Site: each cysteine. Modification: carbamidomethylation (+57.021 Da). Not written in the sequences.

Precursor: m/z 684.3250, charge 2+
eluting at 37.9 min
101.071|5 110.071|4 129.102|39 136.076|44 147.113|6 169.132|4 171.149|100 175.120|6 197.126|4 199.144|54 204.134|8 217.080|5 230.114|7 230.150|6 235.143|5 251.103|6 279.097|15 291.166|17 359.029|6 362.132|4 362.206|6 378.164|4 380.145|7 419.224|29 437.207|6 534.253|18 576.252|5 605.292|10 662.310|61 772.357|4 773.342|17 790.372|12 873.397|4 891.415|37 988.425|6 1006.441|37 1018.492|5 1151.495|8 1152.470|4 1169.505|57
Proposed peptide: VVYDTQGADGASGK
Match confidence: almost certain
PTMs: none | Formula: C57H90N16O23 | Theoretical neutral mass: 1366.6365 Da | Precursor mass error: -0.7 ppm | Bonds covered: 12 of 13 | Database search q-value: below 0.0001 | Taxon: Mus musculus | Precursor neutral mass: 1366.635 Da | Order not shown by the fragments: none
Fragment matches:
- 147.113: y1
- 204.134: y2
- 291.166: y3
- 419.224: y5
- 534.253: y6
- 605.292: y7
- 662.310: y8
- 790.372: y9
- 891.415: y10
- 1169.505: y12
- 199.144: b2
- 362.206: b3
- 1006.441: b10
- 129.102: y1-H2O
- 772.357: y9-H2O
- 773.342: y9-NH3
- 873.397: y10-H2O
- 437.207: y10-H2O^2+
- 1151.495: y12-H2O
- 1152.470: y12-NH3
- 576.252: y12-H2O^2+
- 171.149: a2
- 217.080: internal-DT
- 230.114: internal-TQ
- 251.103: internal-YD-CO
- 279.097: internal-YD
- 362.132: internal-YDT-H2O
- 378.164: internal-VYD
- 380.145: internal-YDT
- 101.071: imm Q
- 136.076: imm Y

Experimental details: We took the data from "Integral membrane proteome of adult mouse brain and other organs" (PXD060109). Species sampled: Mus musculus. Sample details: genotype: wild type; material: forebrain; extract: integral membrane fraction (carbonate-extracted); time: adult. Cleaved with trypsin.